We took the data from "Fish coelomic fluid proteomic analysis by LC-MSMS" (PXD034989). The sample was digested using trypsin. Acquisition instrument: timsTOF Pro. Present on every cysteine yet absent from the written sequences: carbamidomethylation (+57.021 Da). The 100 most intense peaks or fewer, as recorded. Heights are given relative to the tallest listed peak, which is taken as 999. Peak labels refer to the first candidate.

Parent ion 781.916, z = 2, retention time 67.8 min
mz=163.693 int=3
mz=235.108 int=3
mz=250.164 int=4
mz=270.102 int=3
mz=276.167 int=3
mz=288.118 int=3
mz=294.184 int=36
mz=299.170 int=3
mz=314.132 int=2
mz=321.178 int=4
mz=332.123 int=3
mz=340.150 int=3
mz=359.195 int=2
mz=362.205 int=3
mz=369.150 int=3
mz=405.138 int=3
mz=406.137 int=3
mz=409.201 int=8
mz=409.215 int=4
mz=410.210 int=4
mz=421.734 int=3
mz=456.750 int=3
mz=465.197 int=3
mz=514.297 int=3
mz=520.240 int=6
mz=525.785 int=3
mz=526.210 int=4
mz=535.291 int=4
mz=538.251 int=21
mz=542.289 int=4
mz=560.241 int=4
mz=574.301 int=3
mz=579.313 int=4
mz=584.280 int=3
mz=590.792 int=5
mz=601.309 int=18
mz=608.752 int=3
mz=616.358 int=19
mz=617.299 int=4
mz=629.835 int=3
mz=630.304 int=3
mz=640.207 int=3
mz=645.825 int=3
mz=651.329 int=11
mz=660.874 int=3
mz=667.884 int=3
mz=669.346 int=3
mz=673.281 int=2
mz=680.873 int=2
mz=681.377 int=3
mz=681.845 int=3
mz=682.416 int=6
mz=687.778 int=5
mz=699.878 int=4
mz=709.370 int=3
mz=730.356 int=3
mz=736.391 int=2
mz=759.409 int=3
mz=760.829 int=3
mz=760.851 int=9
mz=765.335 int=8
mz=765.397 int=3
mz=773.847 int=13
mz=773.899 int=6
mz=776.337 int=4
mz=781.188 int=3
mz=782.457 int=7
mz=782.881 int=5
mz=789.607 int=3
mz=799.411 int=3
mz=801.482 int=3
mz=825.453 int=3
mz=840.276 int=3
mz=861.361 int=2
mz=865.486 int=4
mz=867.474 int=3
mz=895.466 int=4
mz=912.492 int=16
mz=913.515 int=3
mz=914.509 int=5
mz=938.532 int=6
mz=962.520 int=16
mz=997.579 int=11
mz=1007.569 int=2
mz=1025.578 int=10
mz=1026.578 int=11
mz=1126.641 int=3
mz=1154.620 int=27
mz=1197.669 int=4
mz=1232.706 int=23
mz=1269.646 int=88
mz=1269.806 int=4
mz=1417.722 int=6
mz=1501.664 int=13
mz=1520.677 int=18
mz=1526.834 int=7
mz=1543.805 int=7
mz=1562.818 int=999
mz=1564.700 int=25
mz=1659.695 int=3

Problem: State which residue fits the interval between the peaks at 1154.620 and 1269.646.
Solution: They sit 115.026 apart, and that matches aspartate (D) (residue mass 115.027).

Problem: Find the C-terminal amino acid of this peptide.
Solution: Residue: lysine (K).

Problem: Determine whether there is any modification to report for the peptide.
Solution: No, none.

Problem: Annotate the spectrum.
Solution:
294.184 → y2
409.201 → y3
538.251 → y4
651.329 → y5
962.520 → y8
616.358 → y10^2
680.873 → y11^2
332.123 → b3
601.309 → b5
799.411 → b7
912.492 → b8
456.750 → b8^2
1025.578 → b9
1154.620 → b10
1269.646 → b11
276.167 → y2-H2O
520.240 → y4-H2O
584.280 → b5-NH3
895.466 → b8-NH3
1007.569 → b9-H2O
997.579 → a9
1562.818 → parent
681.377 → y11^2 isotope
1026.578 → b9 isotope

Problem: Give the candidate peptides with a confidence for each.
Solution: AMELRPTLIEDFK - high

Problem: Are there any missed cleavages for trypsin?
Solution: No missed cleavages.

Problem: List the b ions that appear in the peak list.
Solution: b3, b5, b7, b8, b9, b10 and b11.

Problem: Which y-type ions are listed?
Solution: y2, y3, y4, y5, y8, y10 and y11.

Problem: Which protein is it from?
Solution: Protein AMBP (A0A8C1XZ57, Cyprinus carpio), residues 141 to 153 (other genes whose proteins hold it: 6).